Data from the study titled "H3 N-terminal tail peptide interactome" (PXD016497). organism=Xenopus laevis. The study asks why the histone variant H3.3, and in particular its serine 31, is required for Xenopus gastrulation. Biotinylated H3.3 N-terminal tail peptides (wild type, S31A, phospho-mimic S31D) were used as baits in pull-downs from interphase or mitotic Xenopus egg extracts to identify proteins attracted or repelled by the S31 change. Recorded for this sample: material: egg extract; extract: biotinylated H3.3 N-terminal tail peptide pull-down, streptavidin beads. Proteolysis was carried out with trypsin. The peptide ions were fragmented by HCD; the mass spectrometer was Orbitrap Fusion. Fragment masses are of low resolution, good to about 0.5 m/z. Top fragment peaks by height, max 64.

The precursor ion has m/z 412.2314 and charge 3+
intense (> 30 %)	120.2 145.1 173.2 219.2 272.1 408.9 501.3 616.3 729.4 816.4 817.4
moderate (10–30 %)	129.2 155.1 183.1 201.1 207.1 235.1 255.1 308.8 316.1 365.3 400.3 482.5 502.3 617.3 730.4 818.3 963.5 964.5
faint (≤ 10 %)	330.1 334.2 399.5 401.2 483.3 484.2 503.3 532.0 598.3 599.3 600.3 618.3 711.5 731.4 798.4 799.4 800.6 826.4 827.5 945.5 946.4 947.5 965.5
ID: ATVFSLDTKPR (99%)
PTMs: none; Chemical formula: C55H91N15O17; Monoisotopic mass: 1233.6717 Da; Error: +0.5 ppm; Explained intensity: 77%; Cleavages seen: 6 of 10
Peak labels: {"immonium F": 120.2, "a(2)": 145.1, "b(2)-H2O": 155.1, "b(2)": 173.2, "y(2)-NH3": 255.1, "y(2) or b(3)": 272.1, "y(5)++": 308.8, "y(6)++": 365.3, "y(3)": 400.3, "y(7)++": 408.9, "y(8)++ or b(9)++": 482.5, "y(4)-NH3": 484.2, "y(4)": 501.3, "y(4) isotope": 502.3, "y(9)++": 532.0, "y(5)-H2O": 598.3, "y(5)-NH3": 599.3, "y(5)-NH3 isotope": 600.3, "y(5)": 616.3, "y(5) isotope": 617.3, "y(6)-H2O": 711.5, "y(6)": 729.4, "y(6) isotope": 730.4, "y(7)-H2O": 798.4, "y(7)-NH3": 799.4, "y(7)": 816.4, "y(7) isotope": 817.4, "y(8) or b(9)": 963.5}